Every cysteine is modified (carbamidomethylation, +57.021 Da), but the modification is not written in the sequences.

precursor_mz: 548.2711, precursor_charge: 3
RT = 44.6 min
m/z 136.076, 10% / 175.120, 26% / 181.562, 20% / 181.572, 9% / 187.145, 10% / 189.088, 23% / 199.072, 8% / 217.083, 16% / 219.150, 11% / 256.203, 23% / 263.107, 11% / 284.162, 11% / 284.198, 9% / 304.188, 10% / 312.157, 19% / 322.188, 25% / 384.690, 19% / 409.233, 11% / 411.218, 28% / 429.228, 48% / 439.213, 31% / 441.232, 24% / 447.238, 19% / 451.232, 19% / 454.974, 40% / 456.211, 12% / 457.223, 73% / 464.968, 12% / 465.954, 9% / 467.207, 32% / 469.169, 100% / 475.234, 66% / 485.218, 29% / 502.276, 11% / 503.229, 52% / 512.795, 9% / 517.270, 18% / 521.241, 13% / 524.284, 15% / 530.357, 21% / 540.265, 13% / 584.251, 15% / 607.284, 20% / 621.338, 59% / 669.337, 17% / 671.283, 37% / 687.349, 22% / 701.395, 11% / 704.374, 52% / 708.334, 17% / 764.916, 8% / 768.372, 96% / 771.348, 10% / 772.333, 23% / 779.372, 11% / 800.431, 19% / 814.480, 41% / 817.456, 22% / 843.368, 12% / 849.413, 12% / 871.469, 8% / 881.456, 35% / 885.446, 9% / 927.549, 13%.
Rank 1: ATIHTYLATSDM(ox)FR (good)
Molecular formula: C72H111N19O23S; Theoretical neutral mass: 1641.7821 Da; Matched intensity: 18%; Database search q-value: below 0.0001; Residues the ladder does not order: A1-T5, D11-M12
Labelled peaks: 136.076 Y immonium | 175.120 y1 | 322.188 y2 | 524.284 b5 | 584.251 y4 | 607.284 y5-CH4SO | 669.337 b6-H2O | 671.283 y5 | 687.349 b6 | 708.334 y6-CH4SO | 772.333 y6 | 779.372 y7-CH4SO | 800.431 b7 | 843.368 y7 | 871.469 b8

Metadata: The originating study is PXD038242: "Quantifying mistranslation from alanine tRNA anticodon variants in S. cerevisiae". Biological source: Saccharomyces cerevisiae. The study measures how much alanine is wrongly incorporated into yeast proteins when cells express one of 57 alanine tRNAs with altered anticodons. Each strain carries a single-copy plasmid with one tRNA variant under doxycycline induction, and the proteome is analysed by LC-MS/MS to detect substitutions of the codon-specified amino acid by alanine. Peptides were produced with trypsin as the protease. Acquisition: HCD on Orbitrap Eclipse.